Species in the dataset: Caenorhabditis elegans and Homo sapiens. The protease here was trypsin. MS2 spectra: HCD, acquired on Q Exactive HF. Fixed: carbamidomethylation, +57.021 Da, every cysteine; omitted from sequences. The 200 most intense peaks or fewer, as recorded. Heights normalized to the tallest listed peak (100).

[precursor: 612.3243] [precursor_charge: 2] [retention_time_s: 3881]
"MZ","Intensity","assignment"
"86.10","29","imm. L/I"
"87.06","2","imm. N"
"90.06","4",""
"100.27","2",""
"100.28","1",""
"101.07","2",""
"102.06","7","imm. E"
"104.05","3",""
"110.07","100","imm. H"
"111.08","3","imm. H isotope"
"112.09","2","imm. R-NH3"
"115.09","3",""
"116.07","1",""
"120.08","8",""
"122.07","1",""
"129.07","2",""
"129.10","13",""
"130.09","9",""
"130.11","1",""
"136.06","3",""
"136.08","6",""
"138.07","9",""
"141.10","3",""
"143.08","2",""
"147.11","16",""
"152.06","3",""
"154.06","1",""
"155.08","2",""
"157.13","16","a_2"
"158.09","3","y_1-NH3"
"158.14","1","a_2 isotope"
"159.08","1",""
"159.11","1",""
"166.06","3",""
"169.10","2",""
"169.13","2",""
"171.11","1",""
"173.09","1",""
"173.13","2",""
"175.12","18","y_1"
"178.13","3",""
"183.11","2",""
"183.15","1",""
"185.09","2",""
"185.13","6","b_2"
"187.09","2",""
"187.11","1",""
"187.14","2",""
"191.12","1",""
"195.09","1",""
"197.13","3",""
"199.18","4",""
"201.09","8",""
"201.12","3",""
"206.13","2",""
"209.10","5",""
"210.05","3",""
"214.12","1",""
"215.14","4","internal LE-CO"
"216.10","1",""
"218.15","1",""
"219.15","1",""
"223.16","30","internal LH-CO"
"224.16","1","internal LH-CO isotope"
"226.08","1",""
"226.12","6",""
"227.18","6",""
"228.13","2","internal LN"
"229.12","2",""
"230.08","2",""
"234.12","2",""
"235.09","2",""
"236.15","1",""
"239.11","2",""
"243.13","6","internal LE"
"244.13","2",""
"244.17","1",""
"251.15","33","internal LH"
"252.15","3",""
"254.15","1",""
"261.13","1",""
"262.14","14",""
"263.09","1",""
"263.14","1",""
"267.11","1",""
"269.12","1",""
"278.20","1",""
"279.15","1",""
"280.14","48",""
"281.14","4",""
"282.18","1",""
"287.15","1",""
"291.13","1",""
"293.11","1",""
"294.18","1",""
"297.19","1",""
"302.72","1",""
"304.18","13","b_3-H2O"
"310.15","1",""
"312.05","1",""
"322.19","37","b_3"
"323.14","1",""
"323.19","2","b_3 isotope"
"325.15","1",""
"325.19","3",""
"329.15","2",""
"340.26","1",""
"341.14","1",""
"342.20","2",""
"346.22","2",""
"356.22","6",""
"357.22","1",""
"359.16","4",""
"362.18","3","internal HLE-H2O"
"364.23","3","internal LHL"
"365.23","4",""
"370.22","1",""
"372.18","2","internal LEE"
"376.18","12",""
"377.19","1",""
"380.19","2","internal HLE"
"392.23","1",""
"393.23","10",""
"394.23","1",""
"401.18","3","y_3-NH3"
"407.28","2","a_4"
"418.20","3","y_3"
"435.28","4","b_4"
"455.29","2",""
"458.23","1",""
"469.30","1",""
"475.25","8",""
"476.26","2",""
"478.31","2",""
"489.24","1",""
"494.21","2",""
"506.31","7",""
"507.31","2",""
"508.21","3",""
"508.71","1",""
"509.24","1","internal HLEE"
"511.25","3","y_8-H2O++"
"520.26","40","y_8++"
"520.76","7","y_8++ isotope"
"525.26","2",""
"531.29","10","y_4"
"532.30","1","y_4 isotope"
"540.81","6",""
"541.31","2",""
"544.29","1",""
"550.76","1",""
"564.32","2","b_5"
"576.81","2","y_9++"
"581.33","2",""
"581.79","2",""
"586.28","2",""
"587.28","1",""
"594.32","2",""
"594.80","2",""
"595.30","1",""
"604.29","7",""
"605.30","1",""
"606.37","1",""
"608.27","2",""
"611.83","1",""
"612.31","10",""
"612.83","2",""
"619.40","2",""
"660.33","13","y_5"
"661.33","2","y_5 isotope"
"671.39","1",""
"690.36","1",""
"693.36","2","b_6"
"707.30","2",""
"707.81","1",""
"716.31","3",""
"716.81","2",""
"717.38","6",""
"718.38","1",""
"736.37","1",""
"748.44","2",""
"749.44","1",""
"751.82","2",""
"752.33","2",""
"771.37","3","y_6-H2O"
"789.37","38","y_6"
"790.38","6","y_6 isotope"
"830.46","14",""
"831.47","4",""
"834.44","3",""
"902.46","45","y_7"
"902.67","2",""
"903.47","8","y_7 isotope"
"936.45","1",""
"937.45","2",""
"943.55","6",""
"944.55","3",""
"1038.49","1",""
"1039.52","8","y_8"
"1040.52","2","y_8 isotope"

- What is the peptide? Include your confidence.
  ALHLEELNER
Assignment confidence: 99%

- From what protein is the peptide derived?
  Eukaryotic translation initiation factor 3 subunit A (egl-45, P34339, Caenorhabditis elegans), residues 712 to 721.

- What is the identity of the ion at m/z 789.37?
  The m/z 789.37 peak is y_6, meaning the last 6 residues (EELNER), charge 1+.